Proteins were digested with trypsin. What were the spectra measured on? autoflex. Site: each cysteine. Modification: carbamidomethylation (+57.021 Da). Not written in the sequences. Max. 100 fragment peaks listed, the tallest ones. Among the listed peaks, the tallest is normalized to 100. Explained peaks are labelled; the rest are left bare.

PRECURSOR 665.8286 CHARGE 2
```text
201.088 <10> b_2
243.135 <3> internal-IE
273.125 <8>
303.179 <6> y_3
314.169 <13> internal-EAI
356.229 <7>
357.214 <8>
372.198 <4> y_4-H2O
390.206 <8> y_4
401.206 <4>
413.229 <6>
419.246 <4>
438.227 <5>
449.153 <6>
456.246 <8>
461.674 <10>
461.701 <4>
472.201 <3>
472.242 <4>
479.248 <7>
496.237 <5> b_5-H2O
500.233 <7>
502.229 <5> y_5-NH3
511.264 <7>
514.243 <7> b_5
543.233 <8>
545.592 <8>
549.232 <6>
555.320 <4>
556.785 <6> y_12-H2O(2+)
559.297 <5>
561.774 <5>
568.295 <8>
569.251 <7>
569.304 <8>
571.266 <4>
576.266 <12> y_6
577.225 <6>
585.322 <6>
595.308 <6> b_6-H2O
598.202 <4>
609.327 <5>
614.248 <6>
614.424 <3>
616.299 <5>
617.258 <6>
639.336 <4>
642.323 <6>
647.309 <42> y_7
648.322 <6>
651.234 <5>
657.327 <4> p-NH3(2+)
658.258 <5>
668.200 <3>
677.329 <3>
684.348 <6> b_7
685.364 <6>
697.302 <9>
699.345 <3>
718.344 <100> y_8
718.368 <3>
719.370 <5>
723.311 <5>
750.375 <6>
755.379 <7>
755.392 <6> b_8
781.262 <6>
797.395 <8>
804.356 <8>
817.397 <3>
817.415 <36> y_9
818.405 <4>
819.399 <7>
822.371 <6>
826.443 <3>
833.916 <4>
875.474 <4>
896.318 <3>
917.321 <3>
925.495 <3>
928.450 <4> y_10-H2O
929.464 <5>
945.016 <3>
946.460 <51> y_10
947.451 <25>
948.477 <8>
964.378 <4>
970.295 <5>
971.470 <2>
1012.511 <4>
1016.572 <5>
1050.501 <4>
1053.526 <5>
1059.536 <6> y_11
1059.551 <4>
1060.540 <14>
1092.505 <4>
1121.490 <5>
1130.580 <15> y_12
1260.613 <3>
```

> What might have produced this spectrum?
1) AEAIEVAAGESAGR	99%

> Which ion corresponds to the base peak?
The identity of the m/z 718.344 peak is y_8: the last 8 residues (AAGESAGR), charge 1+.